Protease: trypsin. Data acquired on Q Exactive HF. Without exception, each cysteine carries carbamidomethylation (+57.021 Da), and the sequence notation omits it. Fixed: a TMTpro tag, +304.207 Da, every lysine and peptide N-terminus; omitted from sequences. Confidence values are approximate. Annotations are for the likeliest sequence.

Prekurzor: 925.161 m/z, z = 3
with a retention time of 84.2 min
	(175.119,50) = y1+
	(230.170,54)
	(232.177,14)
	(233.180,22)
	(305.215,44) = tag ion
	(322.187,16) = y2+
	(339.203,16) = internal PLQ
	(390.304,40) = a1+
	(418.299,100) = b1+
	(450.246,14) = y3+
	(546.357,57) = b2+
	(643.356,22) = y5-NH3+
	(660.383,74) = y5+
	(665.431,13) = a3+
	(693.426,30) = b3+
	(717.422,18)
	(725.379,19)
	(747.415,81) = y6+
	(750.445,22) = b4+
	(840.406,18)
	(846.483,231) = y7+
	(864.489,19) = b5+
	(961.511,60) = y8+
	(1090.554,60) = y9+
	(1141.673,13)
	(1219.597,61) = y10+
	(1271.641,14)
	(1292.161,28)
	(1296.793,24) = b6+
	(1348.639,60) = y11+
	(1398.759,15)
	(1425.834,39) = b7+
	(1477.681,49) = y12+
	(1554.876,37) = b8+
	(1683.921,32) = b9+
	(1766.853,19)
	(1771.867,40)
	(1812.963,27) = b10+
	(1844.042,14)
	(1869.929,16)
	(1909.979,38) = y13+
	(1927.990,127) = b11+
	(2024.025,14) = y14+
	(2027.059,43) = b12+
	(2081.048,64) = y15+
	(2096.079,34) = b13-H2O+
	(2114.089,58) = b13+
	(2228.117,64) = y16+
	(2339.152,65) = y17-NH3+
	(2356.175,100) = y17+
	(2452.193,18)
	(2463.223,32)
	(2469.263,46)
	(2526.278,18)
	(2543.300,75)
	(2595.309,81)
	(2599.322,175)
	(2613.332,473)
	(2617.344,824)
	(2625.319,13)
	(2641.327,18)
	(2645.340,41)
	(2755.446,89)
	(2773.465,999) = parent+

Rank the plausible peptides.
IQFGNKEEEEDVSPLQFR [almost certain, 99%]

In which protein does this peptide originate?
Elongator complex protein 1 (Elp1, Q8VHU4), residues 486 to 503.

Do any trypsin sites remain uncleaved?
Missed sites: 1, after K6.

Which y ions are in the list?
y1, y2, y3, y5, y6, y7, y8, y9, y10, y11, y12, y13, y14, y15, y16 and y17.